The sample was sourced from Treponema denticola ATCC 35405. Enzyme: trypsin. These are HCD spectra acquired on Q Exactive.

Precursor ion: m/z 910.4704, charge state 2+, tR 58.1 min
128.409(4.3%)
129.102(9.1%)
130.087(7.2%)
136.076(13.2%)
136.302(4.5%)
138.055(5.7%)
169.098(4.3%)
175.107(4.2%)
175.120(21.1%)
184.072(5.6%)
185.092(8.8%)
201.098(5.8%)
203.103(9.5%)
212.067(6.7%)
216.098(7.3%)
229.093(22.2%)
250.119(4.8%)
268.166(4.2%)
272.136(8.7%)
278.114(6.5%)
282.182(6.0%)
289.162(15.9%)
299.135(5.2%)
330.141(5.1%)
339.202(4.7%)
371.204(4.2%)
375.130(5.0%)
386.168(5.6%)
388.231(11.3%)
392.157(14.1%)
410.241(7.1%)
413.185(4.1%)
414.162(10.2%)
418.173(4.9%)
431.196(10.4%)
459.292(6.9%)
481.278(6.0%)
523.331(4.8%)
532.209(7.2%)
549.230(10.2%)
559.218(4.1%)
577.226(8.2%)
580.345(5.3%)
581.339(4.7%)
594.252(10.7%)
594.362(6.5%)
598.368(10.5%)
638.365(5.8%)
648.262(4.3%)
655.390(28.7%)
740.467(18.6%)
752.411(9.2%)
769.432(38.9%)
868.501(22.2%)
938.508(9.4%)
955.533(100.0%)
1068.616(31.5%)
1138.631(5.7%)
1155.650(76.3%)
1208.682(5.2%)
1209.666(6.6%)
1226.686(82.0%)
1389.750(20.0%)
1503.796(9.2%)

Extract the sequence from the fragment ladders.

The precursor ion at m/z 910.4704 carries charge 2+, so its neutral mass is 1818.926 Da.

The y series goes from the C-terminus, and its starting value is water plus a proton (19.018):
y1 175.120: +156.102 = R
y2 289.162: +114.042 = N
y3 388.231: +99.069 = V
y5 598.368: +210.137 = maybe L/I + P; order not shown
y6 655.390: +57.022 = G
y7 769.432: +114.042 = N
y8 868.501: +99.069 = V
y9 955.533: +87.032 = S
y10 1068.616: +113.083 = L/I
y11 1155.650: +87.034 = S
y12 1226.686: +71.036 = A
y13 1389.750: +163.064 = Y
y14 1503.796: +114.046 = N
Step from the last y ion to MH+: 316.14 = maybe C(+57.02) + R; order not shown

Take a proton (1.007) as the start and read the b series from the N-terminus:
b2 203.103: +202.096 = maybe A + M, or T + T; order not shown
b(n) 594.252: +391.149 = an open gap

Between the cleavages of b 203.103 and y 1503.796, by the precursor mass: 114.04 = N

The steps fix <gap 202.096>NNYASLSVNG<gap 210.137>VNR, where a mass stands for residues that they leave open. I and L are not distinguished.

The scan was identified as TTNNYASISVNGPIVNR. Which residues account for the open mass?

202.096 Da is TT, whose residues add up to 202.095.
210.137 Da is PI, whose residues add up to 210.137.
Peptide mass: 1818.922 Da (calculated).

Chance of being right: 99%
Annotation: 136.076 is imm(Y), 175.107 is a2, 175.120 is y1, 185.092 is b2-H2O, 201.098 is int. NN-CO, 203.103 is b2, 216.098 is int. TN, 229.093 is int. NN, 250.119 is int. NY-CO, 268.166 is int. GPI, 272.136 is y2-NH3, 278.114 is int. NY, 289.162 is y2, 299.135 is b3-H2O, 330.141 is int. TNN, 371.204 is y3-NH3, 388.231 is y3, 392.157 is int. NNY, 414.162 is b4-NH3, 577.226 is b5-NH3, 581.339 is y5-NH3, 594.252 is b5, 598.368 is y5, 638.365 is y6-NH3, 648.262 is b6-NH3, 655.390 is y6, 769.432 is y7, 868.501 is y8, 938.508 is y9-NH3, 955.533 is y9, 1068.616 is y10, 1138.631 is y11-NH3, 1155.650 is y11, 1208.682 is y12-H2O, 1209.666 is y12-NH3, 1226.686 is y12, 1389.750 is y13, 1503.796 is y14